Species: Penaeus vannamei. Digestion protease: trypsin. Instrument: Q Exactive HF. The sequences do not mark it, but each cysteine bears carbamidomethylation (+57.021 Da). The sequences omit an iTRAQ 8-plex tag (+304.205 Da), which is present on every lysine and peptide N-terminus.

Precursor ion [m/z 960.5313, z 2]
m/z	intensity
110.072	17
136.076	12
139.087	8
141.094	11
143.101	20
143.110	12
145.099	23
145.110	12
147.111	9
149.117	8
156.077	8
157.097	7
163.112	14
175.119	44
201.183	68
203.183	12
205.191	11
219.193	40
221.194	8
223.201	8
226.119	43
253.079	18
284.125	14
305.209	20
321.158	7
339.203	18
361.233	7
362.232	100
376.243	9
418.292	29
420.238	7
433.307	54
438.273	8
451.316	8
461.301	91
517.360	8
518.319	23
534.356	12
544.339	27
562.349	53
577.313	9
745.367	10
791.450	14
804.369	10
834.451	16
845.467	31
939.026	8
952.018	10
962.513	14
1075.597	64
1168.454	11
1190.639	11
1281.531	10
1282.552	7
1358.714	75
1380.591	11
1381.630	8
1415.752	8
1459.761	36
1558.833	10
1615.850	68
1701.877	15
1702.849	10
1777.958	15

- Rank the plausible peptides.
  1) GVTPADIQGSLGMTLR, probability 99%

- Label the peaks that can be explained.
    175.12 y1
  284.13 int PAD
  362.23 b1
  433.31 a2
  461.30 b2
  534.36 a3
  544.34 b3-H2O
  562.35 b3
  577.31 y5
  834.45 y8
  845.47 b6
  952.02 prec-NH3 2+
  962.51 y9
  1075.60 y10
  1358.71 y13
  1459.76 y14
  1558.83 y15
  1615.85 b14-NH3

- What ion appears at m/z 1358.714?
  m/z: 1358.714 | Ion: y13 | Description: the last 13 residues (PADIQGSLGMTLR), charge 1+